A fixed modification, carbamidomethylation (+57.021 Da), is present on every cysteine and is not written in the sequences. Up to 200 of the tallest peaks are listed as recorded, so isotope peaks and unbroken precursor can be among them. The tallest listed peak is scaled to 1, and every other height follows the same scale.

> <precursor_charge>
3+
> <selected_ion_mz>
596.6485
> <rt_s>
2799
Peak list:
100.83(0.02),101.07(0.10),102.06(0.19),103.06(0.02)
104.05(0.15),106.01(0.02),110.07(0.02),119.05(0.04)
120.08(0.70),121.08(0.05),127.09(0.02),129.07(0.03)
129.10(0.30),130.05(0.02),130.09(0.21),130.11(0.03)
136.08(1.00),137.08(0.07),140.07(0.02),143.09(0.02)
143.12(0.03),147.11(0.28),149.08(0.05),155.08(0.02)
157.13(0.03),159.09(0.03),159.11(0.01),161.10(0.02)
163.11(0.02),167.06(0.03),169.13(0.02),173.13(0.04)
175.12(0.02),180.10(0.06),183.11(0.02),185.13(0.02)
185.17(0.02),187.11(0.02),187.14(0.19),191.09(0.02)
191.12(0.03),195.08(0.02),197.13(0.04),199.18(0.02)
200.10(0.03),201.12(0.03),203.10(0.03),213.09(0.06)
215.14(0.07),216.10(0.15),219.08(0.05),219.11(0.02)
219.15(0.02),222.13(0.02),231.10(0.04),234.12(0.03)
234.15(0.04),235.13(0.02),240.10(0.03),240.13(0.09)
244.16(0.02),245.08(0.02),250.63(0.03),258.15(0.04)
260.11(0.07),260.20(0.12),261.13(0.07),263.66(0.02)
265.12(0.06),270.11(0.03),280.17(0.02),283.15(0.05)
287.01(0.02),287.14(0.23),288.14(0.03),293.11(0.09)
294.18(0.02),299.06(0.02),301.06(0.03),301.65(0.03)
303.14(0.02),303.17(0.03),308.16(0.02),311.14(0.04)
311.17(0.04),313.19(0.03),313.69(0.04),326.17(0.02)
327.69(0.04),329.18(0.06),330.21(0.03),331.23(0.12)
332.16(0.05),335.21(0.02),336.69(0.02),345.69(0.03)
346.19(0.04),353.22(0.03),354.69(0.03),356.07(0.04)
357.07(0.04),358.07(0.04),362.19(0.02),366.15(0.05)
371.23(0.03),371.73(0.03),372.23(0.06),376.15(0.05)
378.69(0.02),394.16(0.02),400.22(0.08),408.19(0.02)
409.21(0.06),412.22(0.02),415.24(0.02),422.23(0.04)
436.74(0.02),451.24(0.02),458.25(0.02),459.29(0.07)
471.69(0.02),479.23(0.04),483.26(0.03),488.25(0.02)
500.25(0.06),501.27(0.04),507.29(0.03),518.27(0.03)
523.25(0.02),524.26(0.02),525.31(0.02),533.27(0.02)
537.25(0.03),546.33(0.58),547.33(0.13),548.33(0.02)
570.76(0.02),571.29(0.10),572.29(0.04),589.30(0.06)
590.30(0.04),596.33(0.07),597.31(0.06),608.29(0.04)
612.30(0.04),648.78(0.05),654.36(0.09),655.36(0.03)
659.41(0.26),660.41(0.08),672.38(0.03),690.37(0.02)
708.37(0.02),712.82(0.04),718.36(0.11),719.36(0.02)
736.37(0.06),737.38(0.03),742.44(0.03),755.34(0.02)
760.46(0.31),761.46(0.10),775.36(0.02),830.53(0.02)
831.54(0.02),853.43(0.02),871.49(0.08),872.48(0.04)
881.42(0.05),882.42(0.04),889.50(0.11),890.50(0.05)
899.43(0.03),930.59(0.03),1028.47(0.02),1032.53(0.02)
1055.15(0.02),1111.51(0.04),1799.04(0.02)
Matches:
1. EKLM[Oxidation]AFYETISQAIK [99%]
Modified residues: oxidation on M4; Chemical formula: C81H130N18O25S; Calculated mass: 1786.9175 Da; Bonds covered: 13 of 14; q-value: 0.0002; Protein match: Apolipoprotein A-I (APOA1, B5XBH3); Residues: 247-261; Organism: Salmo salar; Observed mass: 1786.924 Da
Peak annotations: 101.07 = Imm-Q, 102.06 = a1, 104.05 = Imm-M, 120.08 = Imm-F, 121.08 = Imm-F isotope, 129.10 = y1-H2O, 130.09 = y1-NH3, 130.11 = y1-H2O isotope, 136.08 = Imm-Y, 137.08 = Imm-Y isotope, 147.11 = y1, 157.13 = AI-CO internal, 173.13 = IS-CO internal, 183.11 = IS-H2O internal, 185.13 = AI internal, 187.14 = TI-CO internal, 191.09 = M[Oxidation]A-CO internal, 191.12 = AF-CO internal, 197.13 = TI-H2O internal, 200.10 = QA internal, 201.12 = IS internal, 203.10 = ET-CO internal, 213.09 = ET-H2O internal, 215.14 = TI internal, 216.10 = SQ internal, 219.08 = M[Oxidation]A internal, 219.11 = AF internal, 231.10 = ET internal, 240.13 = b2-H2O, 250.63 = b4-H2O(2+), 258.15 = b2, 260.20 = y2, 261.13 = LM[Oxidation] internal, 265.12 = YE-CO internal, 283.15 = FY-CO internal, 287.14 = SQA internal, 288.14 = SQA internal isotope, 293.11 = YE internal, 311.14 = FY internal, 311.17 = ISQ-H2O internal, 313.19 = QAI internal, 329.18 = ISQ internal, 330.21 = y6(2+), 331.23 = y3, 332.16 = LM[Oxidation]A internal, 353.22 = b3-H2O, 366.15 = M[Oxidation]AF internal, 371.23 = b3, 371.73 = y7-H2O(2+), 376.15 = YET-H2O internal, 394.16 = YET internal, 400.22 = ISQA internal, 436.74 = y8-NH3(2+), 459.29 = y4, 479.23 = LM[Oxidation]AF internal, 500.25 = b4-H2O, 518.27 = b4, 525.31 = b5-CH4SO, 546.33 = y5, 547.33 = y5 isotope, 548.33 = y5 2nd isotope, 571.29 = b5-H2O, 572.29 = b5-H2O isotope, 589.30 = b5, 590.30 = b5 isotope, 659.41 = y6, 660.41 = y6 isotope, 672.38 = b6-CH4SO, 718.36 = b6-H2O, 719.36 = b6-H2O isotope, 736.37 = b6, 737.38 = b6 isotope, 742.44 = y7-H2O, 760.46 = y7, 761.46 = y7 isotope, 871.49 = y8-H2O, 881.42 = b7-H2O, 882.42 = b7-H2O isotope, 889.50 = y8, 890.50 = y8 isotope, 899.43 = b7, 1028.47 = b8, 1111.51 = b9-H2O

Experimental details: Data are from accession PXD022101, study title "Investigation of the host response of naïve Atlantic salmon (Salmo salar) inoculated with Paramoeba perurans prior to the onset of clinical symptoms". The specimen is from Salmo salar. The sample: material: blood serum. Enzyme: trypsin. The fragmentation method was HCD, and the measurements were made on Q Exactive.